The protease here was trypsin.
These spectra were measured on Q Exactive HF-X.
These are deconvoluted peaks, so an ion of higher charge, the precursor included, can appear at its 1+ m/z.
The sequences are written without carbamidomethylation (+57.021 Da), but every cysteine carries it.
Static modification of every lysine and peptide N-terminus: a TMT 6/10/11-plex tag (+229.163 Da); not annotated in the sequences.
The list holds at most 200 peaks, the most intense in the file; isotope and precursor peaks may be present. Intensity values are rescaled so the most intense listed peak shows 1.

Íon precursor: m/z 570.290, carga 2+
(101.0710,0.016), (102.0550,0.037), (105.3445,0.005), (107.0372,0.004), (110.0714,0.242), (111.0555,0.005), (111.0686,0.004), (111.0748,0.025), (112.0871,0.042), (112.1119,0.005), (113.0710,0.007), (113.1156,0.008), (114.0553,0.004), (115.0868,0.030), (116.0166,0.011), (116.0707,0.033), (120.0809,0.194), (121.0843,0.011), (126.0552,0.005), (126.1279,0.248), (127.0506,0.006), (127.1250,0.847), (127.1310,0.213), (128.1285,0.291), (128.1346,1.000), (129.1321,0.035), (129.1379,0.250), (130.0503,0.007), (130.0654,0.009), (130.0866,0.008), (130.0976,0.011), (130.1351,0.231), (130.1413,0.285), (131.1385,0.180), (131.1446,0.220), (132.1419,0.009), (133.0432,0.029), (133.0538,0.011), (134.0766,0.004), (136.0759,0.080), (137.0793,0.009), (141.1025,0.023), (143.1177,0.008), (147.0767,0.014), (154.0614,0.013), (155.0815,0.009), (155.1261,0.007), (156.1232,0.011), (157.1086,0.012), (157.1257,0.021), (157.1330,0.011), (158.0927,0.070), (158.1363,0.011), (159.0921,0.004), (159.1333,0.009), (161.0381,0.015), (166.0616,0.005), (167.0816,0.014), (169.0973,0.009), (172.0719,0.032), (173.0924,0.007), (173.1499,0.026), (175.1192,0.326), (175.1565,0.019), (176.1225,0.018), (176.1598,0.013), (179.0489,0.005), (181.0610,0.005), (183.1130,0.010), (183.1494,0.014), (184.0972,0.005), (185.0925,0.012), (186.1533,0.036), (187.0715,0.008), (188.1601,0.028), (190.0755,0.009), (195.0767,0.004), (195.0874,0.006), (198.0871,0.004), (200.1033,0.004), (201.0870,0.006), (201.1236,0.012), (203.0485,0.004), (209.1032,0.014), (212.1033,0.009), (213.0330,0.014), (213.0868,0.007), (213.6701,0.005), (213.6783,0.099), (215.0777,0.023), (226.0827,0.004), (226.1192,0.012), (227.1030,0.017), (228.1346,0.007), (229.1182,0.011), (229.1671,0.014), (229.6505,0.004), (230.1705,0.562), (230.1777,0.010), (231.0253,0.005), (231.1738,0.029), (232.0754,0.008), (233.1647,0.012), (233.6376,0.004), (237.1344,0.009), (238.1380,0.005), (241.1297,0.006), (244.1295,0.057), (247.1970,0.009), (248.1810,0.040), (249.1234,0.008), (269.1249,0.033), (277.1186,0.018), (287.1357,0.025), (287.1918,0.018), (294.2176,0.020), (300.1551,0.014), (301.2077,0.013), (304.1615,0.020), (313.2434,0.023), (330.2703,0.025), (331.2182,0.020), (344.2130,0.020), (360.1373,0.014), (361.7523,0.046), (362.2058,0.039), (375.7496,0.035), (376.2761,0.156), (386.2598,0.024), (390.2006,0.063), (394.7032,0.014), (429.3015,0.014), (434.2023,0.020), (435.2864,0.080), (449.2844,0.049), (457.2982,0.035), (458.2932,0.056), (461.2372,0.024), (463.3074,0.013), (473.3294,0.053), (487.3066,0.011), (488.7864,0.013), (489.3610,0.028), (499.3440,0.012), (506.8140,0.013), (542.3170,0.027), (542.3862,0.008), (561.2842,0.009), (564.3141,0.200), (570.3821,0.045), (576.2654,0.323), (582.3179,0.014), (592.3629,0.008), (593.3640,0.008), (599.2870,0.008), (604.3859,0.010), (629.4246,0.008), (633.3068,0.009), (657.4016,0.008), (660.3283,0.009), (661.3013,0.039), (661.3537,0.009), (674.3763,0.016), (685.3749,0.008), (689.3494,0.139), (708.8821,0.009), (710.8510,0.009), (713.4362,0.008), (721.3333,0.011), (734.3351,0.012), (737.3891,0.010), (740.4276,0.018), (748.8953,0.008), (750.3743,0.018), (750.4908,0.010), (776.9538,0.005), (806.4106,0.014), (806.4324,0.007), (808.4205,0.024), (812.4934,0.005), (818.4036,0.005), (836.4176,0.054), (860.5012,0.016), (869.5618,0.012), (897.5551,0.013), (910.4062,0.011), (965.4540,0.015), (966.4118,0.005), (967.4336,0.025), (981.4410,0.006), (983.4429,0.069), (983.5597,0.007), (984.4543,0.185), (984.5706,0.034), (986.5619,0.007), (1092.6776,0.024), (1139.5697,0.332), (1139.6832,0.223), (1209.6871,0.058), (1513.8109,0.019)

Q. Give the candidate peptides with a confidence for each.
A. CADLFER - 98%

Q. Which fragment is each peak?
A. imm. E = 102.0550, imm. R-NH3 = 112.0871, imm. F = 120.0809, imm. F iso1 = 121.0843, tag reporter = 126.1279, tag reporter = 127.1250, tag reporter = 127.1310, tag reporter = 128.1285, tag reporter = 128.1346, tag reporter = 129.1321, tag reporter = 129.1379, tag reporter = 130.1351, tag reporter = 130.1413, tag reporter = 131.1385, tag reporter = 131.1446, tag reporter iso1 = 132.1419, imm. C(cam) = 133.0432, y1-H2O = 157.1086, y1-NH3 = 158.0927, y1 = 175.1192, y1 iso1 = 176.1225, whole tag = 230.1705, whole tag iso1 = 231.1738, y2-NH3 = 287.1357, ADL internal = 300.1551, y2 = 304.1615, a1 = 362.2058, b1 = 390.2006, y3-NH3 = 434.2023, b2 = 461.2372, parent-H2O++ = 561.2842, y4 = 564.3141, b3 = 576.2654, a4 = 661.3537, b4 = 689.3494, y6 = 750.3743, a5 = 808.4205, b5-H2O = 818.4036, b5 = 836.4176, b6 = 965.4540, parent = 1139.5697